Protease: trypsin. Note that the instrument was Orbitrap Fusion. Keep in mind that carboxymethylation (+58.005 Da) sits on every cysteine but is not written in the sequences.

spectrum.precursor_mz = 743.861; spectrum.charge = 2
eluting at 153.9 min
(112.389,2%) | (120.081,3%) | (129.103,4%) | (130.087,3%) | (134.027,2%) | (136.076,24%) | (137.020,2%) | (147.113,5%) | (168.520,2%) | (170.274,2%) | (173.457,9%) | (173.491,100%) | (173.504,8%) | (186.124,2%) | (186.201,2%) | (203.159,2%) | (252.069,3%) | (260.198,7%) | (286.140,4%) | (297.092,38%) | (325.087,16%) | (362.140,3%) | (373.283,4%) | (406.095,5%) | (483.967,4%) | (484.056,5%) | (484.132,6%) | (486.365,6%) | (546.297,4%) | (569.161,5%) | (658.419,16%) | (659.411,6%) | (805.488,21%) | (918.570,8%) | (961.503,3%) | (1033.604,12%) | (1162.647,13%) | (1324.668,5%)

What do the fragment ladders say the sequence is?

The precursor at m/z 743.861 with charge 2+ has a neutral mass of 1485.707 Da.

y ladder (C-terminus first), start = water + proton (19.018):
y1 147.113: +128.095 = K
y2 260.198: +113.085 = L/I
y3 373.283: +113.085 = L/I
y4 486.365: +113.082 = L/I
y6 658.419: +172.054 = a gap consistent with D + G
y7 805.488: +147.069 = F
y8 918.570: +113.082 = L/I
y9 1033.604: +115.034 = D
y10 1162.647: +129.043 = E
Delta (MH+ - last y): 324.07 = a gap consistent with C(+58.01) + Y

b fragments, read from the N-terminus, starting with one proton (1.007):
b2 325.087: +324.080 = a gap consistent with C(+58.01) + Y
b4 569.161: +244.074 = a gap consistent with D + E, or M(+15.99) + P

From these steps alone: [324.080]EDLF[172.054]LLLK. Mass does not tell L from I, so L stands for either.

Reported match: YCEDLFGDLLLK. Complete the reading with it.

YC[+58.0055] accounts for the 324.080 gap (calc. 324.078).
GD accounts for the 172.054 gap (calc. 172.048).
Calculated mass 1485.706 Da; observed 1485.707 Da.

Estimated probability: 99%
Assigned peaks:
- immonium F, 120.08
- y1-H2O, 129.10
- y1-NH3, 130.09
- immonium Y, 136.08
- y1, 147.11
- y2, 260.20
- int. GDL, 286.14
- a2, 297.09
- b2, 325.09
- y3, 373.28
- int. CED, 406.10
- y4, 486.37
- b4, 569.16
- y6, 658.42
- y7, 805.49
- y8, 918.57
- y9, 1033.60
- y10, 1162.65